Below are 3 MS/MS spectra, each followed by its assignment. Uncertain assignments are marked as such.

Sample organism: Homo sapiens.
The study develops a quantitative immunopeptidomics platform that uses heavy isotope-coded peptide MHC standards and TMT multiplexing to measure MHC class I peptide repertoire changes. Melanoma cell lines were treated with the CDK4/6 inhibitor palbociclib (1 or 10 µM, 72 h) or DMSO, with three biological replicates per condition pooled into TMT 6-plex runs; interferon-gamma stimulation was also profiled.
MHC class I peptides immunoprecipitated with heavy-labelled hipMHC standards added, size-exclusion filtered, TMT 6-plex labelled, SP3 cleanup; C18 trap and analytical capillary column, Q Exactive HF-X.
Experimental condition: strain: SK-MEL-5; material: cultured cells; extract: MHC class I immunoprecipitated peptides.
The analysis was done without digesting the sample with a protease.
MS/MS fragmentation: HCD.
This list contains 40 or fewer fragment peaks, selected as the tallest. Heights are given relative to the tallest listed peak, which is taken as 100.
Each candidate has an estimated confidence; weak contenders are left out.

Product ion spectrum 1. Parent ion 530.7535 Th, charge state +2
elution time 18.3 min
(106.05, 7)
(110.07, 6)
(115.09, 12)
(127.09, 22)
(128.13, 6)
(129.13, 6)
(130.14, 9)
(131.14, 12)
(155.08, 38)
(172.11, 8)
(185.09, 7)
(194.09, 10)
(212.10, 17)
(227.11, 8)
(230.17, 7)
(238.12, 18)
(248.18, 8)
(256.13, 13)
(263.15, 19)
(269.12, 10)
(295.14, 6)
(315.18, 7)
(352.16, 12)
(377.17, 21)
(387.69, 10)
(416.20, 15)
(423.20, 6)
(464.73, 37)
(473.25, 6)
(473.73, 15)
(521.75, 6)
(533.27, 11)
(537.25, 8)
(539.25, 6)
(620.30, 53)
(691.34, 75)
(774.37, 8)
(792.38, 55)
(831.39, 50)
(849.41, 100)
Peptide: GGPGTASRPSSS
Match confidence: near certain
What each peak is:
  849.41 y9
  691.34 y7
  792.38 y8
  620.30 y6
  831.39 y9-H2O
  155.08 int(GP)
  464.73 y10-H2O++
  127.09 int(GP-CO)
  377.17 y4
  238.12 int(PGT-H2O)
  212.10 b3
  473.73 y10++
  416.20 y9-H2O++
  256.13 int(PGT)
  352.16 b5-H2O
  533.27 y5
  269.12 b4
  387.69 y8-H2O++
  194.09 b3-H2O
  774.37 y8-H2O
  185.09 int(PS)
  315.18 int(ASR)
  106.05 y1
  423.20 b6-H2O
  521.75 precursor-H2O++

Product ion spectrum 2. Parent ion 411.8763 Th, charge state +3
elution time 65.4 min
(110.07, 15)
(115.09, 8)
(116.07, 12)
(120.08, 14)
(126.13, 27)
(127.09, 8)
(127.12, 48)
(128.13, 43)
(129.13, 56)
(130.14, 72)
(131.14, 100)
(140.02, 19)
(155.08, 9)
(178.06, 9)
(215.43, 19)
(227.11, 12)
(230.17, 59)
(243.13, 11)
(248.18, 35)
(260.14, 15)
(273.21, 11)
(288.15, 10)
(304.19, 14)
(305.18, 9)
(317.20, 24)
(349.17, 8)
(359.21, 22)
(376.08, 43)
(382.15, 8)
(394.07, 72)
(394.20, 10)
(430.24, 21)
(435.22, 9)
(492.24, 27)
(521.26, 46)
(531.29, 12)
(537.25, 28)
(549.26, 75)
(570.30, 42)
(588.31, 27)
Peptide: RMFGGPGTASRP
Match confidence: near certain
What each peak is:
  549.26 b5
  521.26 a5
  570.30 y6-H2O
  588.31 y6
  492.24 b4
  359.21 y3
  430.24 y4
  120.08 immonium F
  531.29 y5
  116.07 y1
  288.15 b2
  435.22 b3

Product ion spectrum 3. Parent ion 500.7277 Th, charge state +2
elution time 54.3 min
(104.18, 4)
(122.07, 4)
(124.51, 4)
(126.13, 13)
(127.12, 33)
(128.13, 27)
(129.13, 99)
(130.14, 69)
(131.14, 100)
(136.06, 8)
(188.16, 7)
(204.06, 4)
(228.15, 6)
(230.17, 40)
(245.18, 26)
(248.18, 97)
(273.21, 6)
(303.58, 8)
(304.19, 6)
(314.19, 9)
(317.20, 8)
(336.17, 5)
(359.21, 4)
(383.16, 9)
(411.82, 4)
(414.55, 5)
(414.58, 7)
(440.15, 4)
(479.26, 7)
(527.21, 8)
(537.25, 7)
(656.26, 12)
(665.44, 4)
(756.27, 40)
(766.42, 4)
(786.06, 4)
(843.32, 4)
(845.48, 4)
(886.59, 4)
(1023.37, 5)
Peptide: not identified